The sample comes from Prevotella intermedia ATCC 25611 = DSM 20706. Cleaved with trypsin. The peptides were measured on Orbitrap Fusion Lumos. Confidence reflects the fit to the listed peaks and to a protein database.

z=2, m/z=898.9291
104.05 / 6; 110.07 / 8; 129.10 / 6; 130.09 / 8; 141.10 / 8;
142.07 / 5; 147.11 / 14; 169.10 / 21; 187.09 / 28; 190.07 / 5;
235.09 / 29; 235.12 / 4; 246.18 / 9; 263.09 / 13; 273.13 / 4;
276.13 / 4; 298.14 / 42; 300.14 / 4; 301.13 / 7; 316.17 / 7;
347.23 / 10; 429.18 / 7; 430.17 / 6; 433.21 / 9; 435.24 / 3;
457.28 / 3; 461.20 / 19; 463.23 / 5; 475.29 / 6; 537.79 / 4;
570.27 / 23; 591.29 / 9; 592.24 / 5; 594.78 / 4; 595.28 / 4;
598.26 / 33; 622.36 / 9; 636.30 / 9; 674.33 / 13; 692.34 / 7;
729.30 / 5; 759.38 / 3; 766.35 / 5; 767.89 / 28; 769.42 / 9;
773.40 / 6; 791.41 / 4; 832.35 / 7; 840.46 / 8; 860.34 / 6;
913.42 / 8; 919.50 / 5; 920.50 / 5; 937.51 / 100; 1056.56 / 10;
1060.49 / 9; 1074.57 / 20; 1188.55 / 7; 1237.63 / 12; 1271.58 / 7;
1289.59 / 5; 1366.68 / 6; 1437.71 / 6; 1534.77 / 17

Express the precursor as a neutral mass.
Take the m/z, subtract 1.00728, multiply what remains by 2, and you get 1795.844 Da.

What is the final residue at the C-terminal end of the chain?
K, lysine.

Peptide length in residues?
Residues: 15.

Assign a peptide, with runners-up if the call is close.
MMPAEYHPAFFQTVK
Confidence: secure

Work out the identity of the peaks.
  104.05 imm(M)
  110.07 imm(H)
  129.10 y1-H2O
  130.09 y1-NH3
  141.10 int. PA-CO
  147.11 y1
  169.10 int. PA
  235.09 a2
  235.12 int. HP
  246.18 y2
  263.09 b2
  273.13 int. YH-CO
  276.13 int. FQ
  298.14 int. PAE
  300.14 int. MPA
  301.13 int. YH
  316.17 int. PAF
  347.23 y3
  429.18 int. MPAE
  430.17 int. EYH
  457.28 y4-H2O
  461.20 int. PAEY
  463.23 int. PAFF
  475.29 y4
  537.79 y9++
  591.29 int. PAFFQ
  598.26 int. PAEYH
  622.36 y5
  692.34 int. PAFFQT
  767.89 y13++
  769.42 y6
  832.35 a7
  840.46 y7
  860.34 b7
  919.50 y8-H2O
  920.50 y8-H2O 13C
  937.51 y8
  1056.56 y9-H2O
  1074.57 y9
  1237.63 y10
  1366.68 y11
  1437.71 y12
  1534.77 y13

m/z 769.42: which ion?
Ion: y6. m/z: 769.42. Corresponds to the last 6 residues (FFQTVK), charge 1+.

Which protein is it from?
Dipeptidyl-peptidase (PI172_1995, A0AAD1F7Y0), residues 456 to 470 (shared; other genes: 2).